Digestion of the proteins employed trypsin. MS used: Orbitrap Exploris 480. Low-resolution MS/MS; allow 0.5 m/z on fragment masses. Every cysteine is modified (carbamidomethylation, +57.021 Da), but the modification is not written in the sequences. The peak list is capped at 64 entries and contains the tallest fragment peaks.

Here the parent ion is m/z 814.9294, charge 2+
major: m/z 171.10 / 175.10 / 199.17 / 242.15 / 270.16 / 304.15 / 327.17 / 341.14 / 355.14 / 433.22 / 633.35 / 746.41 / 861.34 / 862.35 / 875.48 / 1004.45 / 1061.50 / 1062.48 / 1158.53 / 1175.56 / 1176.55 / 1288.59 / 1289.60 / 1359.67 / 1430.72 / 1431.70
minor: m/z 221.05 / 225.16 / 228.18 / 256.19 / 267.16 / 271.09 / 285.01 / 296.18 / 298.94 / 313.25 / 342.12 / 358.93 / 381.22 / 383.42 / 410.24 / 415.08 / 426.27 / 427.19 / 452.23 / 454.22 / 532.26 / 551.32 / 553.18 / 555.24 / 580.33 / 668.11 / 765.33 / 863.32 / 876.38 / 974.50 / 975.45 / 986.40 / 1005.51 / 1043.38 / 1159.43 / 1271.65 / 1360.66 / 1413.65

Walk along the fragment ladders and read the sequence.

Given a precursor m/z of 814.9294 and a charge of 2+, the neutral mass equals 1627.844 Da.

y fragments, read from the C-terminus, starting with one water and one proton (19.018):
y1 175.10: +156.08 = R
y2 304.15: +129.05 = E
y3 433.22: +129.07 = E
y4 532.26: +99.04 = V
y5 633.35: +101.09 = T
y6 746.41: +113.06 = L/I
y7 875.48: +129.07 = E
y8 1004.45: +128.97 = E
y9 1061.50: +57.05 = G
y10 1175.56: +114.06 = N
y11 1288.59: +113.03 = L/I
y12 1359.67: +71.08 = A
y13 1430.72: +71.05 = A
What remains between the final y ion and the whole peptide (MH+)? 198.13 = tentatively P + T, or V + V, order unknown

In the b series, reading runs from the N-terminus and begins at a proton (1.007):
b2 199.17: +198.16 = tentatively P + T, or V + V, order unknown
b3 270.16: +70.99 = A
b4 341.14: +70.98 = A
b5 454.22: +113.08 = L/I

These steps get as far as [198.16]AALNGEELTVEER, leaving the gaps open. Read L as L or I.

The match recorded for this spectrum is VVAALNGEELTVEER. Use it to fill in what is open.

The gap of 198.16 is VV, calculated 198.137.
Calculated mass 1627.842 Da; observed 1627.844 Da.

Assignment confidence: very strong
Peak assignments: y1 = 175.10, y2 = 304.15, y3 = 433.22, y4 = 532.26, y5 = 633.35, y6 = 746.41, y7 = 875.48, y8 = 1004.45, y9 = 1061.50, y10 = 1175.56, y11 = 1288.59, y12 = 1359.67, y13 = 1430.72, y14^2 = 765.33, b2 = 199.17, b3 = 270.16, b4 = 341.14, b5 = 454.22, y8-H2O = 986.40, y10-NH3 = 1158.53, y11-NH3 = 1271.65, y13-NH3 = 1413.65, b6-NH3 = 551.32, a2 = 171.10, a3 = 242.15, a4 = 313.25, a5 = 426.27, y7 M+1 = 876.38, y8 M+1 = 1005.51, y9 M+1 = 1062.48, y10-NH3 M+1 = 1159.43, y10 M+1 = 1176.55, y11 M+1 = 1289.60, y12 M+1 = 1360.66, y13 M+1 = 1431.70